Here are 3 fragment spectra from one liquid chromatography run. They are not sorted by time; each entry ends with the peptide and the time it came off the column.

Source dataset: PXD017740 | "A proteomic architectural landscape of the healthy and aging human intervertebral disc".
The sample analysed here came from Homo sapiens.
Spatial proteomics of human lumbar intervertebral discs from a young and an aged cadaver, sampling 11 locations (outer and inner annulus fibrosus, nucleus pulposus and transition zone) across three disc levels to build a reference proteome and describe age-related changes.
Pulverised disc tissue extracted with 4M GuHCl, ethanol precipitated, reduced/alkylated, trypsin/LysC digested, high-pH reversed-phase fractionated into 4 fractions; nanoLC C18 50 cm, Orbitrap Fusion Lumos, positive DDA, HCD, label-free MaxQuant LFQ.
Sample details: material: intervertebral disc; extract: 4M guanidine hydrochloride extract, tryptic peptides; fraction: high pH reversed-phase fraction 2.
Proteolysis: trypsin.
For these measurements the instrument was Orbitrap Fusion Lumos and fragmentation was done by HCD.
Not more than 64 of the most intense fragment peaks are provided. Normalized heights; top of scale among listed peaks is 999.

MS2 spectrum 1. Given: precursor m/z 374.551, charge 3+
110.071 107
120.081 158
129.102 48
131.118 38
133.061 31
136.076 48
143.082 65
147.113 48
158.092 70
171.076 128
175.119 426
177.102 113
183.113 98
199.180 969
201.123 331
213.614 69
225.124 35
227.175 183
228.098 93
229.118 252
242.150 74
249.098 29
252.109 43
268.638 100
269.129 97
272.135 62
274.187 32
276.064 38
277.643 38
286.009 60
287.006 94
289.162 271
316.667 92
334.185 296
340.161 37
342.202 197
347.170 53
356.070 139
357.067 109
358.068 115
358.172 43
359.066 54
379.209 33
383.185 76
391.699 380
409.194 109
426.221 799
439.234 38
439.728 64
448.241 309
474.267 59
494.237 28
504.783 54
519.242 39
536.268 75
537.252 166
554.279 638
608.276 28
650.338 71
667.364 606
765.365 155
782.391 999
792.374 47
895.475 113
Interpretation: LLLDLQHNR (99%)
Matched peaks: 110.071 (imm. H), 158.092 (y1-17), 175.119 (y1), 199.180 (a2), 201.123 (internal LD-28), 213.614 (y3^2), 227.175 (b2), 229.118 (internal LD), 242.150 (internal LQ), 252.109 (internal HN), 269.129 (y4-17^2), 272.135 (y2-17), 277.643 (y4^2), 289.162 (y2), 334.185 (y5^2), 342.202 (internal LLD), 379.209 (internal LQH), 383.185 (y6-17^2), 391.699 (y6^2), 409.194 (y3-17), 426.221 (y3), 439.234 (y7-18^2), 439.728 (y7-17^2), 448.241 (y7^2), 474.267 (b8^2), 494.237 (internal DLQH), 504.783 (y8^2), 536.268 (y4-18), 537.252 (y4-17), 554.279 (y4), 650.338 (y5-17), 667.364 (y5), 765.365 (y6-17), 782.391 (y6), 895.475 (y7)
Recorded at 49.0 min

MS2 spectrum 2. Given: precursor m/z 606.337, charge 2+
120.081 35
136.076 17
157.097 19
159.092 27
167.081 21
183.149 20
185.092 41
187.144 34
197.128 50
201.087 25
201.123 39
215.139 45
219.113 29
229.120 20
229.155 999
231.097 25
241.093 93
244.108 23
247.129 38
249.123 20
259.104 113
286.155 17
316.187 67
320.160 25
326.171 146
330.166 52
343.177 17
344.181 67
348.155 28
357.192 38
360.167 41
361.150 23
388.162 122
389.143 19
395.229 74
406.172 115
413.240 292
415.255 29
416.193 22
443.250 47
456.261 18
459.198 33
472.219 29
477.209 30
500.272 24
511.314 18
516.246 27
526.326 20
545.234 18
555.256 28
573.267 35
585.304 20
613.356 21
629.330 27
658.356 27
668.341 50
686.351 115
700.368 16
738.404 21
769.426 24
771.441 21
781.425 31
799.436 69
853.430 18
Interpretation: ITEVWGIPSPI (99%)
Matched peaks: 157.097 (internal PS-28), 159.092 (imm. W), 167.081 (internal PS-18), 185.092 (internal PS), 187.144 (a2), 197.128 (b2-18), 201.123 (internal EV-28), 215.139 (b2), 229.120 (internal EV), 229.155 (y2), 231.097 (internal TE), 244.108 (internal WG), 286.155 (internal VW), 316.187 (y3), 326.171 (b3-18), 330.166 (internal TEV), 343.177 (internal VWG), 344.181 (b3), 357.192 (internal WGI), 395.229 (y4-18), 413.240 (y4), 415.255 (a4), 443.250 (b4), 456.261 (internal VWGI), 472.219 (internal EVWG), 516.246 (internal TEVW), 526.326 (y5), 629.330 (b5), 658.356 (a6), 668.341 (b6-18), 686.351 (b6), 769.426 (y7), 771.441 (a7), 781.425 (b7-18), 799.436 (b7)
Recorded at 152.0 min

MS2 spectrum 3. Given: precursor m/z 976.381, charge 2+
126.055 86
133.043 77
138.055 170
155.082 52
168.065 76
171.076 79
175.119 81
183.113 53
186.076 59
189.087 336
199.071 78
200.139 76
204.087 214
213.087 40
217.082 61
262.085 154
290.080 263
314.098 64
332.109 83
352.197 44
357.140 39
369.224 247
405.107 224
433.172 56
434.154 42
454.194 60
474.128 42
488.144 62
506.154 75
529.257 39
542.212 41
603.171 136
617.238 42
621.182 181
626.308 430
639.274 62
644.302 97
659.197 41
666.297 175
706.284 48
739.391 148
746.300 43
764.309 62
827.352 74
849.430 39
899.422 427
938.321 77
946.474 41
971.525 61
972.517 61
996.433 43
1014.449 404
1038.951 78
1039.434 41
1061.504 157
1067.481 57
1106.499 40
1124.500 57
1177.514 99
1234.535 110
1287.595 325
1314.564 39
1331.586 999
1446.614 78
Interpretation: C(cam)EN(deam)TDPGYN(deam)C(cam)LPC(cam)PPR (99%)
Matched peaks: 133.043 (a1), 155.082 (internal PG), 175.119 (y1), 189.087 (internal N(deam)T-28), 199.071 (internal N(deam)T-18), 213.087 (internal DP), 217.082 (internal N(deam)T), 262.085 (a2), 290.080 (b2), 314.098 (internal N(deam)TD-18), 332.109 (internal N(deam)TD), 352.197 (y3-17), 369.224 (y3), 405.107 (b3), 433.172 (internal DPGY), 488.144 (b4-18), 506.154 (b4), 529.257 (y4), 603.171 (b5-18), 621.182 (b5), 626.308 (y5), 666.297 (y11^2), 706.284 (internal PGYN(deam)C(cam)L), 739.391 (y6), 899.422 (y7), 938.321 (b8), 1014.449 (y8), 1177.514 (y9), 1234.535 (y10), 1314.564 (y11-17), 1331.586 (y11), 1446.614 (y12)
Recorded at 67.3 min